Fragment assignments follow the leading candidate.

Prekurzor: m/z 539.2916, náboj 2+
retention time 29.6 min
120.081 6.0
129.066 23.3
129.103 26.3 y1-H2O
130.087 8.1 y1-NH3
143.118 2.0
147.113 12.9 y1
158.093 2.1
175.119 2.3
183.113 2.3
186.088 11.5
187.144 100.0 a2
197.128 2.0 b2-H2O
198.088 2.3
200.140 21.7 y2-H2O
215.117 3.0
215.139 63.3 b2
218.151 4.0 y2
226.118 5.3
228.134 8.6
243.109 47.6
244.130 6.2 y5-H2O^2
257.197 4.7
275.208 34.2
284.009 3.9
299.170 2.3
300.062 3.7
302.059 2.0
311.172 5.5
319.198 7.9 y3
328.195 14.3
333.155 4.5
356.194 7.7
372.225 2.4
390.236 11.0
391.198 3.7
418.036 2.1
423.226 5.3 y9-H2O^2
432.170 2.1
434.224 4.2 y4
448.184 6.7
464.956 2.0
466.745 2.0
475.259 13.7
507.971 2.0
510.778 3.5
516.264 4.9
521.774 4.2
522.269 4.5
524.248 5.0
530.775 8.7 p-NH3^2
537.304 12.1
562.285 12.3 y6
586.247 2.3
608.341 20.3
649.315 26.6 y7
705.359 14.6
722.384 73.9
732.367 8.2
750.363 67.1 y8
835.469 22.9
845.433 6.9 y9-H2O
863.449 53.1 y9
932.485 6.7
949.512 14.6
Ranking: {"TLITSGADTAK": "fairly high"}
Mods: none; Formula: C45H80N12O18; Theoretical neutral mass: 1076.5714 Da; Mass error: -2.5 ppm; Share of listed intensity explained: 50%; Cleavages seen: 8 of 10; Observed mass: 1076.569 Da; Order taken from the database: T1-L2, G6-A7
Likely interfering peptide: GANINAFDKK, charge 2, m/z 539.29; its peaks: b2 129.07; b3 243.11; y2 275.21; b4 356.19; y3 390.24; y4 537.30; y5 608.34; y6 722.38; y7 835.47; y8 949.51

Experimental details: Sample organism: Homo sapiens. Note that fragmentation was by HCD.